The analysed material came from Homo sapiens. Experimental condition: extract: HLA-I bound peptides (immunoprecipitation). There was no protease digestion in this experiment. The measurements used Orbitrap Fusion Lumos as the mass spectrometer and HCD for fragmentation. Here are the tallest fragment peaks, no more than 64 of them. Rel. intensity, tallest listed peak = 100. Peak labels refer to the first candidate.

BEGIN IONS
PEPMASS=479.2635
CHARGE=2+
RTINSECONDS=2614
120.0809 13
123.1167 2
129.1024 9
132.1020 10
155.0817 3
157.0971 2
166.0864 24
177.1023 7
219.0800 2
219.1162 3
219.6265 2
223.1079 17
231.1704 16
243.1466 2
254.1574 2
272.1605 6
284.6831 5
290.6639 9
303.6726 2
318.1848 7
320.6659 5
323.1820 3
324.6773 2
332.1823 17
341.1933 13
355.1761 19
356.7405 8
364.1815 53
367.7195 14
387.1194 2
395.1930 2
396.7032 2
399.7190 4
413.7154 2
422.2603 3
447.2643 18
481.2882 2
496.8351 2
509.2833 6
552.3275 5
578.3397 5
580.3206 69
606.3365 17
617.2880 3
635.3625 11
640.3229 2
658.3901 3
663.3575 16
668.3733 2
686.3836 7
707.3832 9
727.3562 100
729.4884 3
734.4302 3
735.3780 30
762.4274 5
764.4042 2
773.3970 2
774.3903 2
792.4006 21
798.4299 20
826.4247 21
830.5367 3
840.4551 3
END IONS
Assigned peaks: y1 +L at 132.10; y2 +V at 231.17; b3 +SPR at 341.19; b4²⁺ +P at 219.63; b5 +A at 509.28; b6 +A at 580.32; b6²⁺ at 290.66; b7 +M[+15.9949] at 727.36; b7²⁺ at 364.18; b8 +V at 826.42; b8²⁺ at 413.72; b3-H2O at 323.18; b7-CH4SO at 663.36; b7-H2O²⁺ at 355.18; b8-CH4SO at 762.43; a2 at 157.10; a5 at 481.29; a6 at 552.33; a8 at 798.43; precursor-CH4SO²⁺ at 447.26; internal AM[+15.9949] at 219.08; internal PRPAAM[+15.9949] at 640.32
Match: SPRPAAM[+15.9949]VL
Confidence in the match: 99%
PTMs: oxidation on M7 | Molecular formula: C41H72N12O12S | Calculated mass: 956.5113 Da | Error: +1.2 ppm | Bond coverage: 6 of 8 | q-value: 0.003 | Protein match: Netrin-4 (NTN4, Q9HB63) | Order taken from the database: S1-R3